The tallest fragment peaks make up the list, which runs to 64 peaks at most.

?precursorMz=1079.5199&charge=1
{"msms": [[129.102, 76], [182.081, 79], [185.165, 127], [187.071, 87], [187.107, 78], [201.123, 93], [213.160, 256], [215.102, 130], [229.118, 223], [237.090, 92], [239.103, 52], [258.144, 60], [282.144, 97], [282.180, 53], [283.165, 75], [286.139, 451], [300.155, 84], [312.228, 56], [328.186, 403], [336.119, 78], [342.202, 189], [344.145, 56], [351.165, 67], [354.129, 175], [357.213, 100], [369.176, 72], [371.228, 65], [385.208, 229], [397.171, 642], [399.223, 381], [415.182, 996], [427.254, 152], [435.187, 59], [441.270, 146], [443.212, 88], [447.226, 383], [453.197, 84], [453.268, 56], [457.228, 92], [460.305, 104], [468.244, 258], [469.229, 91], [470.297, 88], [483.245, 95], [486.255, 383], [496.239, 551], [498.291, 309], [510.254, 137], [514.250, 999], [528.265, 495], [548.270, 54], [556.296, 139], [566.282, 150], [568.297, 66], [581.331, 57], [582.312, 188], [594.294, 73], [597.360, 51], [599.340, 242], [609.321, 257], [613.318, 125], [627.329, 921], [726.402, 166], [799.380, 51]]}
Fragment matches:
182.08 y1+ +Y
239.10 y2+ +G
354.13 y3+ +D
453.20 y4+ +V
566.28 y5+ +L
229.12 b2+ +EV
300.16 b3+ +A
415.18 b4+ +D
514.25 b5+ +V
627.33 b6+ +L
726.40 b7+ +V
336.12 y3-H2O+
435.19 y4-H2O+
548.27 y5-H2O+
496.24 b5-H2O+
609.32 b6-H2O+
201.12 a2+
486.26 a5+
599.34 a6+
286.14 int. VAD
312.23 int. VLV
328.19 int. DVL
385.21 int. VADV
399.22 int. ADVL
427.25 int. DVLV
Suggested sequence: EVADVLVDGY (0.99)
Molecular formula: C48H74N10O18
Theoretical neutral mass: 1078.5183 Da
Mass error: -5.2 ppm
Matched intensity: 57%
Bond coverage: 8 of 9
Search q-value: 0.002
Organism: Homo sapiens
Neutral mass: 1078.513 Da

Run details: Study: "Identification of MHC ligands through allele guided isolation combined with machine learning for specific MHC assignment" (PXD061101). The origin of the sample is Homo sapiens. The sample: strain: LP-1; material: cell line MHC class I immunopeptides; extract: sequential acetonitrile elution (mix). Digestion enzyme: none used. Instrument: Q Exactive, HCD.